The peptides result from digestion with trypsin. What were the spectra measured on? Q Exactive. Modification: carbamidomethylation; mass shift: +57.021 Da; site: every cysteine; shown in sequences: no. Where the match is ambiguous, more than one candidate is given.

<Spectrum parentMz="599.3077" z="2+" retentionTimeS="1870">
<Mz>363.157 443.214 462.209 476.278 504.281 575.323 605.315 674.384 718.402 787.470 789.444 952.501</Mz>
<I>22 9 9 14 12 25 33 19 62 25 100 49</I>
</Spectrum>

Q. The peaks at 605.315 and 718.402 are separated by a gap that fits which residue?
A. The gap equals 113.087 and corresponds to leucine or isoleucine (L/I), which has a residue mass of 113.084.

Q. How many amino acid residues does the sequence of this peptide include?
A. 11 amino acid residues.

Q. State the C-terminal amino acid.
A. K, that is, lysine.

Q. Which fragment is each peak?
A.
mz,ion
476.278,y4
605.315,y5 +E
718.402,y6 +I
789.444,y7 +A
952.501,y8 +Y
443.214,internal-AIEE

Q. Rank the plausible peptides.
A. {"SGTYAIEELSK": 0.99}

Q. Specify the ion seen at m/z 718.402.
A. For m/z 718.402, the assignment is y6: the last 6 residues (IEELSK), charge 1+.

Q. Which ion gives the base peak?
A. The ion observed at m/z 789.444 is y7. It represents the last 7 residues (AIEELSK), charge 1+.

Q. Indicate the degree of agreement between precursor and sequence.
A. The error is +7.0 ppm, given a calculated m/z of 599.3035.

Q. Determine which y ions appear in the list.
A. y4, y5, y6, y7 and y8.